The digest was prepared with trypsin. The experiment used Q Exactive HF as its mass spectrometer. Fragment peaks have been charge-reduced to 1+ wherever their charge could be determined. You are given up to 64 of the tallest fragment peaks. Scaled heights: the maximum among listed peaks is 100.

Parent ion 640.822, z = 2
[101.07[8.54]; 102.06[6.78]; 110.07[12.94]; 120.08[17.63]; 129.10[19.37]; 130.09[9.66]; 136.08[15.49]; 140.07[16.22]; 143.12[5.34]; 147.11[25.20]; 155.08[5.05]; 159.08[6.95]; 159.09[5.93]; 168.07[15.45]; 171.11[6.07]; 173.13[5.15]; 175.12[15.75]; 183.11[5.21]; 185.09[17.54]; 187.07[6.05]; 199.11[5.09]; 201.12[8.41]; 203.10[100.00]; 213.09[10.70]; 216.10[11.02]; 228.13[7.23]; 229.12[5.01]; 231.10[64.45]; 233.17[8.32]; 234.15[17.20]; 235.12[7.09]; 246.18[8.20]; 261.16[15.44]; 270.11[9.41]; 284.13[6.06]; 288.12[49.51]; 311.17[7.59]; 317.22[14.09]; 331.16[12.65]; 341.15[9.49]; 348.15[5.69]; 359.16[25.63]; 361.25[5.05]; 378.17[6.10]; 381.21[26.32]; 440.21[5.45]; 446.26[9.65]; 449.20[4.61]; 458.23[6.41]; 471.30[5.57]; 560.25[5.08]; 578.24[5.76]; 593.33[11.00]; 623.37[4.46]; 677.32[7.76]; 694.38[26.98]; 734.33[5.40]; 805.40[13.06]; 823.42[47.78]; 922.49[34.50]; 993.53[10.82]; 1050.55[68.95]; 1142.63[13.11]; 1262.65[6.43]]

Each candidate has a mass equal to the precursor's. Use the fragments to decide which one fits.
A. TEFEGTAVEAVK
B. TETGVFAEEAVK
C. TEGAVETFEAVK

C
Compare the matched b and y ions: 7 for A, 6 for B and 14 for C.

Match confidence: 0.99
Peak assignments: [(147.11, "y1+"), (246.18, "y2+"), (317.22, "y3+"), (446.26, "y4+"), (593.33, "y5+"), (694.38, "y6+"), (823.42, "y7+"), (922.49, "y8+"), (993.53, "y9+"), (1050.55, "y10+"), (231.10, "b2+"), (288.12, "b3+"), (359.16, "b4+"), (458.23, "b5+"), (129.10, "y1-H2O+"), (130.09, "y1-NH3+"), (213.09, "b2-H2O+"), (270.11, "b3-H2O+"), (341.15, "b4-H2O+"), (440.21, "b5-H2O+"), (203.10, "a2+"), (331.16, "a4+"), (143.12, "internal AV-CO"), (159.08, "internal EG-CO"), (171.11, "internal AV"), (187.07, "internal EG"), (201.12, "internal VE-CO"), (228.13, "internal GAV"), (229.12, "internal VE"), (378.17, "internal ETF"), (449.20, "internal TFEA"), (102.06, "imm. E"), (120.08, "imm. F")]